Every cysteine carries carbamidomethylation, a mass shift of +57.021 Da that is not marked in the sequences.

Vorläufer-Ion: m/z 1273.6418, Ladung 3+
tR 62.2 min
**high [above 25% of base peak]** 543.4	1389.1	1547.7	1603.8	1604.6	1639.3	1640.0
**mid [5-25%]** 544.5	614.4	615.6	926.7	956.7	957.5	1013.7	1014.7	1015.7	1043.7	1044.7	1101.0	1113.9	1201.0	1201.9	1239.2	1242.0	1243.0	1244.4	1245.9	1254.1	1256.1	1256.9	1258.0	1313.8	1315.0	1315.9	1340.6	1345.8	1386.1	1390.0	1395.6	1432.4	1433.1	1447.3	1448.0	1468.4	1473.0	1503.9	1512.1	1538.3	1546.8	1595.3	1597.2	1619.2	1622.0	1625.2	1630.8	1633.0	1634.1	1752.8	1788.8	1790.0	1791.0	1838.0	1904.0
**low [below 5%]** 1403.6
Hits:
  GQELTVQEASPESFEGVN[Deamidated]IALFSAGGSVSQALAPEAVK [medium]
Observed mass: 3817.904 Da
Fragment annotation: 543.4 y5, 614.4 y6, 926.7 y9, 1013.7 y10, 1313.8 y14, 1389.1 y28++, 1432.4 y29++, 1752.8 y35++, 956.7 b9, 1788.8 b17, 1904.0 b18, 1447.3 b29++, 1546.8 b31++, 615.6 y6 isotope, 1014.7 y10 isotope, 1790.0 b17 isotope

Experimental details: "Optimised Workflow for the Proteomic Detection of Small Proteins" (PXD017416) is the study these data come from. The sample comes from Bacillus subtilis subsp. subtilis str. 168. Recorded for this sample: strain: 168 trp+; material: cells (intracellular proteins); extract: Lys-C digest; method: LTQ Orbitrap Elite, CID. Fragmentation method: CID. Fragment masses are of low resolution, good to about 0.5 m/z.